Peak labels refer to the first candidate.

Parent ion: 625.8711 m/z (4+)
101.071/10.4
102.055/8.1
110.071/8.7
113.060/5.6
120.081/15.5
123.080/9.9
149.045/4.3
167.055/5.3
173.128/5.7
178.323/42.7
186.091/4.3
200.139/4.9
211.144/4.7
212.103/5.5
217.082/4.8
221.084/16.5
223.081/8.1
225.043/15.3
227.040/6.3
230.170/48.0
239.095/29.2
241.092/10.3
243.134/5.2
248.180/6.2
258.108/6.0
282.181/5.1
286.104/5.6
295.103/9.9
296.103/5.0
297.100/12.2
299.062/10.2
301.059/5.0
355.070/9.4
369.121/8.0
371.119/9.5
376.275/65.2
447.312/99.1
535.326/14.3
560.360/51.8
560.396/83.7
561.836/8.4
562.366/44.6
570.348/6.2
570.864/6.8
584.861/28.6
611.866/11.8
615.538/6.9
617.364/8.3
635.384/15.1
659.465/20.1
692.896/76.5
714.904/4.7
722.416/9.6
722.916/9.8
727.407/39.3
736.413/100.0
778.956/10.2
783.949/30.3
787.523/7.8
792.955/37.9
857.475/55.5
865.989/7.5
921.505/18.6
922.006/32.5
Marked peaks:
ion	m/z
y1	376.275
y2	447.312
y3	560.396
y4	659.465
y5	787.523
b5²⁺	535.326
b6²⁺	584.861
b7²⁺	635.384
b8²⁺	692.896
b9²⁺	736.413
b10²⁺	792.955
b11²⁺	857.475
b12²⁺	921.505
b9-H2O²⁺	727.407
b10-H2O²⁺	783.949
int. TD	217.082
int. LE	243.134
int. EQ	258.108
immonium Q	101.071
immonium E	102.055
immonium F	120.081
cleaved tag	230.170
b12²⁺ iso1	922.006
Match: [TMT6plex]-FK[TMT6plex]FTSVTDSLEQVLAK[TMT6plex] - 99%
Modified residues: a TMT 6/10/11-plex tag on the N-terminus, a TMT 6/10/11-plex tag on K2 and a TMT 6/10/11-plex tag on K16
Monoisotopic mass: 2499.4557 Da
Error: -0.2 ppm
Intensity explained: 64%
Source protein: Nebulin (Neb, A0A571BF58)

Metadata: This one is from Mus musculus. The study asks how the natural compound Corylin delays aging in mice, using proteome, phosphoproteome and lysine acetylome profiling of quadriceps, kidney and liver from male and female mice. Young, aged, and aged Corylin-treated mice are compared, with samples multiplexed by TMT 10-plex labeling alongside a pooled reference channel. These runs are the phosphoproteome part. Sample conditions: strain: C57BL/6J; material: quadriceps muscle; extract: TiO2 phosphopeptide enrichment (acetyl-lysine flow-through); sex: female; mixed groups: young, aged, aged + Corylin, pooled reference. Protease for the digest: trypsin. The peptides were measured on Orbitrap Fusion Lumos.